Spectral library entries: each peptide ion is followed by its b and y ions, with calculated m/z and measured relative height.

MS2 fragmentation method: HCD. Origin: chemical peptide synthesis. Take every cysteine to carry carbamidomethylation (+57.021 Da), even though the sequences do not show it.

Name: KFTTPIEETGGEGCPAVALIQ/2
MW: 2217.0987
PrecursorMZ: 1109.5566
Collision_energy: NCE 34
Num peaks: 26
147.076 100 y1
260.160 85 y2
276.171 7 b2
373.245 7 y3
377.218 12 b3
444.282 7 y4
478.266 35 b4
575.319 5 b5
581.293 4 b11++
645.814 11 b12++
674.325 9 b13++
688.403 18 b6
711.440 8 y7
754.340 25 b14++
802.867 6 b15++
817.445 20 b7
838.385 20 b16++
887.919 6 b17++
923.438 5 b18++
946.488 19 b8
1047.536 14 b9
1104.557 9 b10
1161.579 6 b11
1290.621 14 b12
1347.643 11 b13
1507.673 19 b14

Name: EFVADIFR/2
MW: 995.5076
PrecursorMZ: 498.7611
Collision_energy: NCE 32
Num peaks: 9
175.119 10 y1
277.118 18 b2
322.187 13 y2
376.187 2 b3
435.271 35 y3
550.298 45 y4
621.336 100 y5
720.404 50 y6
867.472 2 y7

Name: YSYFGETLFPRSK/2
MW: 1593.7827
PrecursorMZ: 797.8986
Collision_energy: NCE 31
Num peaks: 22
147.113 2 y1
234.145 2 y2
251.103 23 b2
390.246 5 y3
414.166 17 b3
487.299 71 y4
517.785 6 y9++
561.234 2 b4
591.319 22 y10++
634.367 44 y5
672.851 27 y11++
716.367 16 y12++
747.298 2 b6
747.451 27 y6
848.346 2 b7
848.499 44 y7
961.430 2 b8
977.541 20 y8
1034.563 100 y9
1181.631 53 y10
1344.695 14 y11
1431.727 6 y12

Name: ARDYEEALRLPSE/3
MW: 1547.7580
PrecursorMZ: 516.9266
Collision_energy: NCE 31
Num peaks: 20
148.060 82 y1
235.092 6 y2
318.143 9 b5++
332.145 32 y3
343.172 12 b3
382.664 6 b6++
445.229 12 y4
506.236 38 b4
552.775 100 b9++
601.330 37 y5
609.317 89 b10++
635.278 58 b5
657.844 4 b11++
701.360 96 b12++
714.414 54 y6
739.368 3 y12++
764.321 53 b6
785.452 42 y7
835.358 22 b7
914.494 14 y8

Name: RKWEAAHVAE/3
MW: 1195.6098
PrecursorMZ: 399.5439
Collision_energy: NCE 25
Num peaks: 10
148.060 14 y1
219.098 15 y2
236.145 1 b3++
285.203 1 b2
440.233 100 b7++
489.767 23 b8++
525.286 9 b9++
526.262 1 y5
597.299 2 y6
742.399 2 b6

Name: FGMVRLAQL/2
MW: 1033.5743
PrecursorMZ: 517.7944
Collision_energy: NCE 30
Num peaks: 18
132.102 40 y1
205.097 66 b2
260.160 19 y2
296.157 4 b5++
331.198 5 y3
336.138 23 b3
352.699 3 b6++
388.218 12 b7++
415.749 2 y7++
452.247 14 b8++
591.307 26 b5
600.383 39 y5
699.451 61 y6
704.391 19 b6
775.428 88 b7
830.492 58 y7
887.513 100 y8
903.487 57 b8

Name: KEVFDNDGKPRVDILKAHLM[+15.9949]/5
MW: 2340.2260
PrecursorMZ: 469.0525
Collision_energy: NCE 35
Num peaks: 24
166.053 100 y1
258.145 11 b2
279.137 23 y2
308.168 5 y5++
357.213 61 b3
364.710 2 y6++
416.196 11 y3
421.252 7 y7++
436.920 18 y11+++
487.233 20 y4
498.626 16 y13+++
500.920 9 b13+++
504.282 23 b4
536.968 20 y14+++
574.982 11 y15+++
606.350 2 y10++
615.328 16 y5
619.309 14 b5
654.876 50 y11++
662.347 9 y17+++
693.362 5 b12++
728.412 5 y6
747.435 14 y13++
804.948 7 y14++

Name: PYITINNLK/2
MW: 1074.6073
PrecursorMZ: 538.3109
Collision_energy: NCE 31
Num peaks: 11
147.113 7 y1
260.197 2 y2
261.123 81 b2
374.207 8 b3
374.240 3 y3
475.255 5 b4
488.283 17 y4
601.367 16 y5
702.414 73 y6
815.499 100 y7
978.562 51 y8